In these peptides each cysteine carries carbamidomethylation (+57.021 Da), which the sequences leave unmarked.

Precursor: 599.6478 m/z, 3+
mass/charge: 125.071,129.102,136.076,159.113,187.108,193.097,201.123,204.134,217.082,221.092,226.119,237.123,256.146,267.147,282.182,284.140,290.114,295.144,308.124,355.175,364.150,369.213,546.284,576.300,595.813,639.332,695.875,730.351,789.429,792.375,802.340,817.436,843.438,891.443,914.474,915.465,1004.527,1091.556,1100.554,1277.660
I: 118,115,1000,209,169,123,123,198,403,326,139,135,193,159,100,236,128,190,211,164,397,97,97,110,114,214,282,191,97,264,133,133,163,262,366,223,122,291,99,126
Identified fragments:
  129.102 y1-H2O
  136.076 immonium Y
  187.108 y2-NH3
  193.097 a2
  201.123 int(LS)
  204.134 y2
  217.082 int(TD)
  221.092 b2
  290.114 b3-H2O
  308.124 b3
  546.284 y10++
  576.300 y5
  595.813 y11++
  639.332 y12++
  695.875 y13++
  792.375 y7
  817.436 y16++
  891.443 y8
  1004.527 y9
  1091.556 y10
  1277.660 y12
Top candidate: YGSVLSVSIVTDKEN[Deamidated]GK
Probability: 98%
Mods: deamidation on N15
Formula: C78H129N19O29
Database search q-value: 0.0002
Taxon: Psylliodes chrysocephalus
Observed mass: 1795.922 Da
Order not shown by the fragments: T11-D12, K13-N15, G16-K17

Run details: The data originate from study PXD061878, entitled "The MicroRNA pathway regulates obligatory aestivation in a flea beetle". Derived from Psylliodes chrysocephalus. The sample: material: whole body, adult females (pool of 4). Protease for the digest: trypsin. Note that the data were acquired on Q Exactive with HCD fragmentation.